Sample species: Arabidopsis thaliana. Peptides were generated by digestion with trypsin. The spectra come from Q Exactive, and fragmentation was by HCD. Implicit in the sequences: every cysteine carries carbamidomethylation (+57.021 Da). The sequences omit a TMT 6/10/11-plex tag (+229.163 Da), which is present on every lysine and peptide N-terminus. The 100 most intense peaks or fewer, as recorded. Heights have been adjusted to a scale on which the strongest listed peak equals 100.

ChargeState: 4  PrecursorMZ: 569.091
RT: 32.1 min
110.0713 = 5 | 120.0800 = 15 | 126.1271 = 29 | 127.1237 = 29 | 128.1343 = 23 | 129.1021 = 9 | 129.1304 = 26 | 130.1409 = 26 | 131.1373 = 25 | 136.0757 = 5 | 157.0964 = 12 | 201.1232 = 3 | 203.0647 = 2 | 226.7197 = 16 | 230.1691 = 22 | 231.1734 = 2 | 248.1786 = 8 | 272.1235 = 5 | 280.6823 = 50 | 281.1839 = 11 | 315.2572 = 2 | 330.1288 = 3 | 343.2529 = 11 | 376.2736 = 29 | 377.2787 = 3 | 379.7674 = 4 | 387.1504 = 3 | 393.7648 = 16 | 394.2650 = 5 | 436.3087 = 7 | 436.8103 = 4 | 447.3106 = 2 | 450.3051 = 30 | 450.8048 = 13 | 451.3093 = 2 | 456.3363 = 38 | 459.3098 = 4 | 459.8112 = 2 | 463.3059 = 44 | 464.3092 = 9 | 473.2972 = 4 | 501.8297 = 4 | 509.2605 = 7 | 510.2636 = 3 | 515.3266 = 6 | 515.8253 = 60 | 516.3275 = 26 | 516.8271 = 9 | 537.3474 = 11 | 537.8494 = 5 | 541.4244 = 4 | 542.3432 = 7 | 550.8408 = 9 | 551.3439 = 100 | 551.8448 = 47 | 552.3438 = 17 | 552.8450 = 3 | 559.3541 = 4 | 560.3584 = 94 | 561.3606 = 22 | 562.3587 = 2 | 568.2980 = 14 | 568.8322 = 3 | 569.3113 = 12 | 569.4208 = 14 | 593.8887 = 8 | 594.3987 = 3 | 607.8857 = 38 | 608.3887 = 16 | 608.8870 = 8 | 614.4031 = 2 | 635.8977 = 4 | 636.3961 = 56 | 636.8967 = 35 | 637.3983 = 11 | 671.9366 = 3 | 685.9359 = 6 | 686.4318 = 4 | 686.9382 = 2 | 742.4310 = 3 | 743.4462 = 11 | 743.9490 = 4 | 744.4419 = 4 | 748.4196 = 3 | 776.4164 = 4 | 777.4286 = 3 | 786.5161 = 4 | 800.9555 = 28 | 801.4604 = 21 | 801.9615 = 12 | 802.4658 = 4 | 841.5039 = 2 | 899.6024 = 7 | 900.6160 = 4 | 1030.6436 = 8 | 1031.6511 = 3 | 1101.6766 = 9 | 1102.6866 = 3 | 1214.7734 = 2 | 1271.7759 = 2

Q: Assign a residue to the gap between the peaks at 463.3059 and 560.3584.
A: Between the peaks lies a gap of 97.0525, matching proline (P), for which the residue mass is 97.0528.

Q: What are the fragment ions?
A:
m/z 376.2736: y1
m/z 463.3059: y2
m/z 560.3584: y3
m/z 280.6823: y3^2+
m/z 786.5161: b3
m/z 393.7648: b3^2+
m/z 899.6024: b4
m/z 450.3051: b4^2+
m/z 1030.6436: b5
m/z 515.8253: b5^2+
m/z 1101.6766: b6
m/z 551.3439: b6^2+
m/z 1214.7734: b7
m/z 607.8857: b7^2+
m/z 1271.7759: b8
m/z 636.3961: b8^2+
m/z 685.9359: b9^2+
m/z 743.4462: b10^2+
m/z 800.9555: b11^2+
m/z 542.3432: y3-18
m/z 129.1021: internal GV-28
m/z 157.0964: internal GV
m/z 272.1235: internal GVD
m/z 330.1288: internal VDD
m/z 387.1504: internal GVDD
m/z 230.1691: intact tag
m/z 126.1271: tag reporter
m/z 127.1237: tag reporter
m/z 128.1343: tag reporter
m/z 129.1304: tag reporter
m/z 130.1409: tag reporter
m/z 131.1373: tag reporter
m/z 231.1734: intact tag isotope
m/z 281.1839: y3^2+ isotope
m/z 377.2787: y1 isotope
m/z 394.2650: b3^2+ isotope
m/z 450.8048: b4^2+ isotope
m/z 451.3093: b4^2+ 2nd isotope
m/z 464.3092: y2 isotope
m/z 516.3275: b5^2+ isotope
m/z 516.8271: b5^2+ 2nd isotope
m/z 551.8448: b6^2+ isotope
m/z 552.3438: b6^2+ 2nd isotope
m/z 552.8450: b6^2+ 3rd isotope
m/z 561.3606: y3 isotope
m/z 562.3587: y3 2nd isotope
m/z 608.3887: b7^2+ isotope
m/z 608.8870: b7^2+ 2nd isotope
m/z 636.8967: b8^2+ isotope
m/z 637.3983: b8^2+ 2nd isotope
m/z 686.4318: b9^2+ isotope
m/z 686.9382: b9^2+ 2nd isotope
m/z 743.9490: b10^2+ isotope
m/z 744.4419: b10^2+ 2nd isotope
m/z 801.4604: b11^2+ isotope
m/z 801.9615: b11^2+ 2nd isotope
m/z 802.4658: b11^2+ 3rd isotope
m/z 900.6160: b4 isotope
m/z 1031.6511: b5 isotope
m/z 1102.6866: b6 isotope

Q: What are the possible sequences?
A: KQAIMAIGVDDIPSK
Probability: 0.99
Next best: n/a

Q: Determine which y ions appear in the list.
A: y1, y2 and y3.

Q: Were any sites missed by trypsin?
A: 1; cleavage was missed after K1.

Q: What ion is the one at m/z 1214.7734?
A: The peak at m/z 1214.7734 is the ion b7, which here means the first 7 residues (KQAIMAI), charge 1+.

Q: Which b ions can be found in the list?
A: b3, b4, b5, b6, b7, b8, b9, b10 and b11.